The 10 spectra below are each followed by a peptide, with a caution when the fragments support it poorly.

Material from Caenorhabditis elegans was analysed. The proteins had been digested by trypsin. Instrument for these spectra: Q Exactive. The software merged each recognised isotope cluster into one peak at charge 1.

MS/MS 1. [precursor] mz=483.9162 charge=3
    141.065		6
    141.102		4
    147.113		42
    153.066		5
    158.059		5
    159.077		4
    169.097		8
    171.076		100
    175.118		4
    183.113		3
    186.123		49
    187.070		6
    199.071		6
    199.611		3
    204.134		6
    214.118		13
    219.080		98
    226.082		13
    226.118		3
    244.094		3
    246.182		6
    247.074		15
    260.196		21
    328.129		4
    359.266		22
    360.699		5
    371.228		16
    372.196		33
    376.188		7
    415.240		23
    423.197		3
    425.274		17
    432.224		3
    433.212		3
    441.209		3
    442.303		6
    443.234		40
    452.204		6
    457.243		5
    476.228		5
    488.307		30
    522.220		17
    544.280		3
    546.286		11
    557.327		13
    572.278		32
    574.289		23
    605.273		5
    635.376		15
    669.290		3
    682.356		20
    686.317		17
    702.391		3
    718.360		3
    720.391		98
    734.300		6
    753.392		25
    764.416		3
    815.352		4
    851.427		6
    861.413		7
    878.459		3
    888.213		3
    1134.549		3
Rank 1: RTNAENEFVT[Formyl]IK
Est. probability: 90%
Runners-up: none close
Precursor error: +0.6 ppm
Ion assignments: y1+ (147.113); y2+ (260.196); y4+ (488.307); y5+ (635.376); y6+ (764.416); y7+ (878.459); b3+ (372.196); b4+ (443.234); b5+ (572.278); b6+ (686.317); b7+ (815.352); y3-H2O+ (371.228); b6-NH3+ (669.290); a4+ (415.240); a5+ (544.280); internal EFV (376.188)

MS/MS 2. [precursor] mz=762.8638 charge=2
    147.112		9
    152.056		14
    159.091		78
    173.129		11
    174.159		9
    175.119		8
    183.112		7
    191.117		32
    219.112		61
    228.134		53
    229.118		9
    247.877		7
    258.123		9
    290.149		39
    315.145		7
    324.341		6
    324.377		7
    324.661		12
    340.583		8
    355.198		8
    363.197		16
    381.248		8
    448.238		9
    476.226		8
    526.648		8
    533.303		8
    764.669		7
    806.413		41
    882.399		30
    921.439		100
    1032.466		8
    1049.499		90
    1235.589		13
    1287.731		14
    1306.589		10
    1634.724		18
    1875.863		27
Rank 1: AFAWQN[Deamidated]SWGLSTR
Est. probability: 99%
Runners-up: none close
Precursor error: -1.8 ppm
Ion assignments: y1+ (175.119); y3+ (363.197); y5+ (533.303); y7+ (806.413); y8+ (921.439); y9+ (1049.499); y10+ (1235.589); b2+ (219.112); b3+ (290.149); b4+ (476.226); y9-NH3+ (1032.466); a2+ (191.117); internal AW (258.123); internal WQ (315.145); Imm-W (159.091)

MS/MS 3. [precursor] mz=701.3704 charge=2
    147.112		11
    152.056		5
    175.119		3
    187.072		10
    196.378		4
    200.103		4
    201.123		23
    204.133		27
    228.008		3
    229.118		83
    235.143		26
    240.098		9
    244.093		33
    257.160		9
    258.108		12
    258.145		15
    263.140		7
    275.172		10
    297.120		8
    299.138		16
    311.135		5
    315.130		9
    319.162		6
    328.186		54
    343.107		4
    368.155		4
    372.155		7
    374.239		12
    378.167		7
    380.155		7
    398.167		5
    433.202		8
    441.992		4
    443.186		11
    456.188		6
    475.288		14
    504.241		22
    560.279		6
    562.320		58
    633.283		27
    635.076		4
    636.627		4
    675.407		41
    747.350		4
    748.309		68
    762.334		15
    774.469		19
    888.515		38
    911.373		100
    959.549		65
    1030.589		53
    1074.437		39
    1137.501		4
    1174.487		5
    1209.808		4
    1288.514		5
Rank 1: GGEQAANVLSTVQK
Est. probability: 99%
Runners-up: none close
Precursor error: +0.2 ppm
Ion assignments: y1+ (147.112); y2+ (275.172); y3+ (374.239); y4+ (475.288); y5+ (562.320); y6+ (675.407); y7+ (774.469); y8+ (888.515); y9+ (959.549); y10+ (1030.589); b3+ (244.093); b4+ (372.155); b5+ (443.186); y2-H2O+ (257.160); y2-NH3+ (258.145); internal GEQ-H2O (297.120); internal GEQ (315.130)

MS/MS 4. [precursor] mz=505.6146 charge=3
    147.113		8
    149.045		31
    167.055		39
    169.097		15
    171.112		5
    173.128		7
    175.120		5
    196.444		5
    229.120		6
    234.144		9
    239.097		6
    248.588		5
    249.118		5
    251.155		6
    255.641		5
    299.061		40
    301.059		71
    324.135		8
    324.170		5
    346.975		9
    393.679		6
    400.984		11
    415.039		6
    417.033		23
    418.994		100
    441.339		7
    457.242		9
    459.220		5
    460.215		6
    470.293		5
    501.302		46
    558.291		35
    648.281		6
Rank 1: TPPYVINLDPAVSK with an M+1 precursor
Est. probability: 80%
Runners-up: another sequence or form - 20%
Ion assignments: y1+ (147.113); y2+ (234.144); y5+ (501.302); y5++ (251.155); b4+ (459.220); b5+ (558.291); a2+ (171.112); internal PPYV (457.242)

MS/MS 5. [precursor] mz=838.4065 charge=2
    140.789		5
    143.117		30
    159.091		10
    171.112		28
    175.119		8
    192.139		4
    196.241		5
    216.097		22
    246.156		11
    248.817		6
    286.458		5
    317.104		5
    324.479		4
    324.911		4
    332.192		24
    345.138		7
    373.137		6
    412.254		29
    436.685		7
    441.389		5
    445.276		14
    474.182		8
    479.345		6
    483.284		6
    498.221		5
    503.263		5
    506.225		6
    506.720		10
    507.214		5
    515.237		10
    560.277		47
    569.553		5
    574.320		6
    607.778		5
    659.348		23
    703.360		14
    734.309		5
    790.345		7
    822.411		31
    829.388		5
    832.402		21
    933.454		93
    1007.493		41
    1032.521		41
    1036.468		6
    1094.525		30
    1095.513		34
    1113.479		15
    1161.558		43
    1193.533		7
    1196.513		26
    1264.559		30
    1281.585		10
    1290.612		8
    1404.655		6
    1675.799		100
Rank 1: AVTNEEVTQ[Deamidated]EELGGAK
Est. probability: 99%
Runners-up: none close
Precursor error: +2.2 ppm
Ion assignments: y4+ (332.192); y5+ (445.276); y6+ (574.320); y7+ (703.360); y8+ (832.402); y9+ (933.454); y10+ (1032.521); y11+ (1161.558); y12+ (1290.612); y13+ (1404.655); b2+ (171.112); b5+ (515.237); b5-NH3+ (498.221); a2+ (143.117); precursor-H2O++ (829.388); precursor+ (1675.799); internal TNE (345.138); internal NEE (373.137); internal TNEE (474.182)

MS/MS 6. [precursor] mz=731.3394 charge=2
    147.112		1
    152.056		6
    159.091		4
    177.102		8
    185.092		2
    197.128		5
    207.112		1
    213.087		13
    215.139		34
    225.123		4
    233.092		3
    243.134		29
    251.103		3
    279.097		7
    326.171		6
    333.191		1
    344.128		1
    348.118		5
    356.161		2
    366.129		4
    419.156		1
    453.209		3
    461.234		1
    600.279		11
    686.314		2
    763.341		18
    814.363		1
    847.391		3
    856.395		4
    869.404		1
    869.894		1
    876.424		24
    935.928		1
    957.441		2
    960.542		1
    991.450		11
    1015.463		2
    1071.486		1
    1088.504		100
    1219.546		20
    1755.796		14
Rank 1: EIMPDLYFYRD
Est. probability: 99%
Runners-up: none close
Precursor error: -0.2 ppm
Ion assignments: y3+ (453.209); y4+ (600.279); y5+ (763.341); y6+ (876.424); y7+ (991.450); y8+ (1088.504); y9+ (1219.546); b2+ (243.134); y8-NH3+ (1071.486); b2-H2O+ (225.123); b3-H2O+ (356.161); a2+ (215.139); internal PD-CO (185.092); internal PD (213.087); internal PDL (326.171); internal MPD (344.128)

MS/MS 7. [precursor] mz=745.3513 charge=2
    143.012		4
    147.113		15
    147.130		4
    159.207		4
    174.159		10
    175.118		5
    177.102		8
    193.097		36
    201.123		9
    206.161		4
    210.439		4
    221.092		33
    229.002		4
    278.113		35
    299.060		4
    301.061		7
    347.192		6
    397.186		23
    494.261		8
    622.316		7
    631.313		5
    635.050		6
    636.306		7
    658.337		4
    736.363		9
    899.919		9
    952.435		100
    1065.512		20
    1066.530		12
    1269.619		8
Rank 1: GYGFLSENAGFAEK
Est. probability: 99%
Runners-up: none close
Precursor error: -0.3 ppm
Ion assignments: y1+ (147.113); y3+ (347.192); y4+ (494.261); y6+ (622.316); y7+ (736.363); y9+ (952.435); y10+ (1065.512); y12+ (1269.619); b2+ (221.092); b3+ (278.113); a2+ (193.097); internal LS (201.123)

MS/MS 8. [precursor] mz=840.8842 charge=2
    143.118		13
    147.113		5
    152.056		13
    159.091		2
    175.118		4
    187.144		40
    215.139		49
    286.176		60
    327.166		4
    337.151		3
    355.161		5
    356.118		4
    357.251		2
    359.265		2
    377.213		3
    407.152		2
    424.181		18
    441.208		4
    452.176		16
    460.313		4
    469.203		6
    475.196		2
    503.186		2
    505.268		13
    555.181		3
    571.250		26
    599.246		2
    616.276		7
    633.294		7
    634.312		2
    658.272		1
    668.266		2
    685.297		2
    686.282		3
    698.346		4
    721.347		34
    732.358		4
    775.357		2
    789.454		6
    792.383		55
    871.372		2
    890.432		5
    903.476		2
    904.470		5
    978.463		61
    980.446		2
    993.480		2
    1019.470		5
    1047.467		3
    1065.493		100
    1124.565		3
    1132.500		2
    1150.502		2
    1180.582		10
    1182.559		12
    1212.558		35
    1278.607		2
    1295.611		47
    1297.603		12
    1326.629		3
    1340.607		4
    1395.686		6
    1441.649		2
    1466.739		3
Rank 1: LD[Dehydrated]SGNFSWASEQTTR
Est. probability: 75%
Runners-up: LDS[Dehydrated]GNFSWASEQTTR - 15%; another sequence or form - 10%
The site of the modification is ambiguous.
Ion assignments for the first candidate: y1+ (175.118); y3+ (377.213); y4+ (505.268); y5+ (634.312); y6+ (721.347); y7+ (792.383); y8+ (978.463); y9+ (1065.493); y10+ (1212.558); b4+ (355.161); b5+ (469.203); b6+ (616.276); y7-NH3+ (775.357); b4-H2O+ (337.151); b5-NH3+ (452.176); b6-NH3+ (599.246); b7-H2O+ (685.297); b7-NH3+ (686.282); b8-H2O+ (871.372); a4+ (327.166); a5+ (441.208); internal D[Dehydrated]SGN (356.118); Imm-W (159.091)

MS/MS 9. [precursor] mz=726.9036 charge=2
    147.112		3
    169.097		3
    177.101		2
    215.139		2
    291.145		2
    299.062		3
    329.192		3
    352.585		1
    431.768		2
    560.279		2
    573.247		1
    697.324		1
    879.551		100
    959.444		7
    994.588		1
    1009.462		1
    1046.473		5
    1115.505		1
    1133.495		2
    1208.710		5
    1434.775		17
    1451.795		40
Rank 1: QDTLDPALLRPGR with an M+1 precursor
Est. probability: 60%
Runners-up: another sequence or form - 40%
Ion assignments: y3+ (329.192); y8+ (879.551); y9+ (994.588); y11+ (1208.710); b5+ (573.247); y8-NH3++ (431.768); precursor+ (1451.795); internal PA (169.097); internal TL (215.139)

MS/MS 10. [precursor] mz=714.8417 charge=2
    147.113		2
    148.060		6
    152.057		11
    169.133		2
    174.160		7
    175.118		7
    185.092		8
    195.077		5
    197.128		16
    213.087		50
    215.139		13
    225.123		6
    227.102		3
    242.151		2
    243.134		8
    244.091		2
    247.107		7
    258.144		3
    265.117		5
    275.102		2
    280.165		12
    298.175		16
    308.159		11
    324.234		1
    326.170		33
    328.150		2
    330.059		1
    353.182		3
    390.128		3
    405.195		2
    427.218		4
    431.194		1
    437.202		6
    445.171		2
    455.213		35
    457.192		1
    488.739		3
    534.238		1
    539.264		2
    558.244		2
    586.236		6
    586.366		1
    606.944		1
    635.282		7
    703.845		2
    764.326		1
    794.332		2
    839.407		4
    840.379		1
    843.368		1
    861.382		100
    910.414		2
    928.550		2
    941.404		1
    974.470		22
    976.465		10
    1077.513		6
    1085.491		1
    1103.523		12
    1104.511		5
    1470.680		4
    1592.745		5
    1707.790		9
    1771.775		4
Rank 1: [Delta:H(2)C(2)]-EGLELPETEEEK
Est. probability: 90%
Runners-up: none close
Precursor error: +1.5 ppm
Ion assignments: y1+ (147.113); y3+ (405.195); y4+ (534.238); y5+ (635.282); y6+ (764.326); y7+ (861.382); y7++ (431.194); y8+ (974.470); y9+ (1103.523); b2+ (213.087); b3+ (326.170); b4+ (455.213); y2-H2O+ (258.144); y7-H2O+ (843.368); y9-H2O+ (1085.491); b2-H2O+ (195.077); b3-H2O+ (308.159); b4-H2O+ (437.202); a2+ (185.092); a3+ (298.175); a4+ (427.218); internal LE-CO (215.139); internal LE-H2O (225.123); internal PE (227.102); internal LE (243.134); internal PET (328.150); internal PETE (457.192); internal PETEE (586.236)